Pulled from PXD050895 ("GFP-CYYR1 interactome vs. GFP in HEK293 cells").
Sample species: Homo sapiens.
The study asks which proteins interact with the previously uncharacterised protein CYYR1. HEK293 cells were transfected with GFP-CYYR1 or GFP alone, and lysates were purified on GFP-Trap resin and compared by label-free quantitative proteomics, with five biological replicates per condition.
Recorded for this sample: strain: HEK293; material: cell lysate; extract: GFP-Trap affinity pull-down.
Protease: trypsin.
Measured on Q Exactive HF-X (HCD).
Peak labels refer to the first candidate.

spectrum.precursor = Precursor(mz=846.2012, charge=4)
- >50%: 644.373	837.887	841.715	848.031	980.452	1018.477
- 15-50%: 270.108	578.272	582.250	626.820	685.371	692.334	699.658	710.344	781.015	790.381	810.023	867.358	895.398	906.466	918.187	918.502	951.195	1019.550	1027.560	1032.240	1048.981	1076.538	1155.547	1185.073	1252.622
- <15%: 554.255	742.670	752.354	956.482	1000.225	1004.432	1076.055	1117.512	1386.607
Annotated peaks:
- 1027.560: y19++
- 685.371: y19+++
- 1032.240: y29+++
- 918.502: b18++
- 270.108: b3-H2O
- 841.715: parent-H2O++++
Best match: GTEPFVTGVRGQVPPLVTTNFLVKDQGNASPR
Estimated probability: 60%
Observed mass: 3380.776 Da